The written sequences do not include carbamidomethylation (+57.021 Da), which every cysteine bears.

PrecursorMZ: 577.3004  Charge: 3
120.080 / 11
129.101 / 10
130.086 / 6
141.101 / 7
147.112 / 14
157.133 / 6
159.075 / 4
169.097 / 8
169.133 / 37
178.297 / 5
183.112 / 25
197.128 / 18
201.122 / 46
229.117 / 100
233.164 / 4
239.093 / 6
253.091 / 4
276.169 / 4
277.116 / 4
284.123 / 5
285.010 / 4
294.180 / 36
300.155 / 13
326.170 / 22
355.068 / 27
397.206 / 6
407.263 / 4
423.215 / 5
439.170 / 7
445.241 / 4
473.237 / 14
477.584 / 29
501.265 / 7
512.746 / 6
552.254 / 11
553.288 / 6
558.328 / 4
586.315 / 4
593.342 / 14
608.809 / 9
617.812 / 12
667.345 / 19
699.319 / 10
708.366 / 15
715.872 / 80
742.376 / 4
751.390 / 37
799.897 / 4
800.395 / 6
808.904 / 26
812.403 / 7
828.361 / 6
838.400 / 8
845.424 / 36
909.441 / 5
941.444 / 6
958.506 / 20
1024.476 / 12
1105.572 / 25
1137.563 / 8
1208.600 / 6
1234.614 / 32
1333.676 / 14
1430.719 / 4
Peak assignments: 147.112 [y1 +K], 294.180 [y2 +F], 407.263 [y3 +I], 593.342 [y4 +W], 708.366 [y5 +D], 845.424 [y6 +H], 423.215 [y6(2+)], 958.506 [y7 +I], 1105.572 [y8 +F], 553.288 [y8(2+)], 1234.614 [y9 +E], 617.812 [y9(2+)], 1333.676 [y10 +V], 667.345 [y10(2+)], 1430.719 [y11 +P], 715.872 [y11(2+)], 477.584 [y11(3+)], 751.390 [y12(2+) +A], 501.265 [y12(3+)], 808.904 [y13(2+) +D], 229.117 [b2 +LD], 300.155 [b3 +A], 397.206 [b4 +P], 1137.563 [b10], 129.101 [y1-18], 130.086 [y1-17], 276.169 [y2-18], 608.809 [y9-18(2+)], 742.376 [y12-18(2+)], 799.897 [y13-18(2+)], 800.395 [y13-17(2+)], 201.122 [a2], 141.101 [int(AP-28)], 169.097 [int(AP)], 169.133 [int(PV-28)], 197.128 [int(PV)], 253.091 [int(HD)], 277.116 [int(EF)], 284.123 [int(DAP)], 326.170 [int(PVE)], 439.170 [int(HDW)], 473.237 [int(PVEF)], 552.254 [int(IHDW)], 586.315 [int(PVEFI)], 120.080 [F immonium]
Plausible peptides:
- LDAPVEFIHDWIFK - confident, 99%
Molecular formula: C85H120N18O21
Theoretical neutral mass: 1728.8875 Da
Bond coverage: 13 of 13
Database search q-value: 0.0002
Protein: S1 motif domain-containing protein (HNP86_000602, A0A7J9NT25)
Residues: 235-248
Organism: Methanococcus maripaludis
Measured neutral mass: 1728.879 Da
Stretches of unproven order: none

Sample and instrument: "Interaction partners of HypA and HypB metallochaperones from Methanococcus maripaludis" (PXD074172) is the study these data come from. Organism of origin: Methanococcus maripaludis. Experimental condition: material: Strep-Tactin affinity-purified protein complexes. The digest was prepared with trypsin. Acquired on Orbitrap Fusion Lumos.